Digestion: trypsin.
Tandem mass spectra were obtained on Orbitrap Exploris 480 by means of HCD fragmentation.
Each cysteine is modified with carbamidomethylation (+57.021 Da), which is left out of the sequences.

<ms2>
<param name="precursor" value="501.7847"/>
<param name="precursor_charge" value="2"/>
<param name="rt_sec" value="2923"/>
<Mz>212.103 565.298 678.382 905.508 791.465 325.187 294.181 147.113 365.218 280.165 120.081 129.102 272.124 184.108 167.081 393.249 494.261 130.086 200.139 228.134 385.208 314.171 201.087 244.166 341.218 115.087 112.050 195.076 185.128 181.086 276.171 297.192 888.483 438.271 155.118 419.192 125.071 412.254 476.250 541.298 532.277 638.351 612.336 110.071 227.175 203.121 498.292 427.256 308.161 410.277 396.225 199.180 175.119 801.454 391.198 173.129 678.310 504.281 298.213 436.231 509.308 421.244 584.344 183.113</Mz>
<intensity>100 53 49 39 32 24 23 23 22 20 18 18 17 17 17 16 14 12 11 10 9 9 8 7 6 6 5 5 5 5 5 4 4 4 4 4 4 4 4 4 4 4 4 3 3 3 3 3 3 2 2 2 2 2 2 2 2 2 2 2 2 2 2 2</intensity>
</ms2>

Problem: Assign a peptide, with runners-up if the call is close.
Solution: NLPISSPFK [98%]

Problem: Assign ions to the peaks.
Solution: imm(F) 120.081; y1-H2O 129.102; y1-NH3 130.086; y1 147.113; a2 200.139; b2 228.134; internal SSP 272.124; y2-H2O 276.171; y2 294.181; a3 297.192; b3-NH3 308.161; b3 325.187; internal PISS 385.208; a4 410.277; internal SSPF 419.192; b4-NH3 421.244; b4 438.271; y5 565.298; a6 584.344; b6 612.336; y6 678.382

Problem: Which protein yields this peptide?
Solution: Smr domain-containing protein (LOC107959773, A0A1U8PJM7, Gossypium hirsutum), residues 2 to 10.

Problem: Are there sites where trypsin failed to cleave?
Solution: Zero missed sites.